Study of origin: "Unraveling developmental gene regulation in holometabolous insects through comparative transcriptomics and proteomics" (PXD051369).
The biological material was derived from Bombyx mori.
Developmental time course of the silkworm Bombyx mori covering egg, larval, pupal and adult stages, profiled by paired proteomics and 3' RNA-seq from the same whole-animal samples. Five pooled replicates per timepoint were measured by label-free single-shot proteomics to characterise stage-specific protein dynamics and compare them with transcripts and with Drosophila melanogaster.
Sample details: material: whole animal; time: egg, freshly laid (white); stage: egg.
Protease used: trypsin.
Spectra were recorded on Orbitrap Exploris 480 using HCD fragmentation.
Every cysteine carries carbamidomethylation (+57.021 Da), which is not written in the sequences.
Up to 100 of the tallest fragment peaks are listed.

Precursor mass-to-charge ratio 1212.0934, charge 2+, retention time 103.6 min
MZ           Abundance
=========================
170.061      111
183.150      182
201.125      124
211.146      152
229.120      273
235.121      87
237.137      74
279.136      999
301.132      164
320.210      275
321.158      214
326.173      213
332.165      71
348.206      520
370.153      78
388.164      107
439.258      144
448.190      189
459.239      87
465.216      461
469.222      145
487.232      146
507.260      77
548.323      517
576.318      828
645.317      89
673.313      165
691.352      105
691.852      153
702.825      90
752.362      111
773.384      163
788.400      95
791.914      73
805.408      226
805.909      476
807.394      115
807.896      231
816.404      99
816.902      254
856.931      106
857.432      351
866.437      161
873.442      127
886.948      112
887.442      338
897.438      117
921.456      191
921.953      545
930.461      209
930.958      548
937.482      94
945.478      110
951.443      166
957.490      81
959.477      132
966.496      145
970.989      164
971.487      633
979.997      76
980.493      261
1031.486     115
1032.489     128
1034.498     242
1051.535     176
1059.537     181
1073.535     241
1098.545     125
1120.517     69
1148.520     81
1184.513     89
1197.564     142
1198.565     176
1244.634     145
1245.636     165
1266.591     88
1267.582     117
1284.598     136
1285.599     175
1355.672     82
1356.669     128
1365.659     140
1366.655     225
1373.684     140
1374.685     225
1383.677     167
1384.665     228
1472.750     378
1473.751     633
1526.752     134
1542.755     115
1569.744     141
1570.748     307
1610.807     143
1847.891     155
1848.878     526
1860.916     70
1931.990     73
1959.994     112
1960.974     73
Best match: VEPLHPDQDQTLVHYSVWPY (99%)
Monoisotopic mass: 2422.1594 Da
Precursor error: +5.3 ppm
Peptide ends: one end was not made by the enzyme
What each peak is: 279.136 y2, 465.216 y3, 951.443 y7, 229.120 b2, 326.173 b3, 439.258 b4, 576.318 b5, 788.400 b7, 1031.486 b9, 1373.684 b12, 1472.750 b13, 805.408 b14^2+, 886.948 b15^2+, 930.461 b16^2+, 979.997 b17^2+, 1374.685 y11-H2O, 1355.672 b12-H2O, 921.456 b16-H2O^2+, 970.989 b17-H2O^2+, 201.125 a2, 548.323 a5, 348.206 PLH internal, 370.153 HYS-H2O internal, 388.164 HYS internal, 487.232 VHYS internal, 1032.489 b9 13C, 1356.669 b12-H2O 13C, 1473.751 b13 13C